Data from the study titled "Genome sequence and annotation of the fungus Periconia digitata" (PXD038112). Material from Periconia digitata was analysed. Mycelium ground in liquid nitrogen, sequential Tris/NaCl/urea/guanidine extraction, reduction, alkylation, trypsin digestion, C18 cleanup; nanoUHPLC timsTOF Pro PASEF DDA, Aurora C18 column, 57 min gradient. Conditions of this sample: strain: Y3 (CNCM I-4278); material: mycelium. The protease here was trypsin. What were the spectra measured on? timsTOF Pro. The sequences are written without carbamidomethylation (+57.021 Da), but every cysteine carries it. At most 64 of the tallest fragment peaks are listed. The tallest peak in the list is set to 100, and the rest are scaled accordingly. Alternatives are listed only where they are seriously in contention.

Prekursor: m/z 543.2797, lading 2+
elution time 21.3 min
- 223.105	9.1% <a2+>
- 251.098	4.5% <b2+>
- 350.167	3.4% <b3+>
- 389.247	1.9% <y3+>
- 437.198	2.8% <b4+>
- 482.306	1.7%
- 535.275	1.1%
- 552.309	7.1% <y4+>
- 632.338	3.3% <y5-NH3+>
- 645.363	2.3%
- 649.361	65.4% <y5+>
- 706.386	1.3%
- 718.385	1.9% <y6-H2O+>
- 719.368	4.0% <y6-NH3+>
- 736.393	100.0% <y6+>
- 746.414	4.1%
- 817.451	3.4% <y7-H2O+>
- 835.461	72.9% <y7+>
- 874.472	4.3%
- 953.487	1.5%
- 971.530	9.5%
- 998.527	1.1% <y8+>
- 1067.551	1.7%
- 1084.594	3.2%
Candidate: SYVSPYLTR (very strong)
Modifications: none
Chemical formula: C50H76N12O15
Calculated mass: 1084.5553 Da
Precursor mass error: -9.6 ppm
Matched intensity: 90%
Backbone bonds with an ion: 6 of 8
Protein match: CAP20-like protein (PDIGIT_LOCUS8501, A0A9W4XNX9)
Location: 77-85
Neutral mass: 1084.545 Da
Cleavage: one end was not made by the enzyme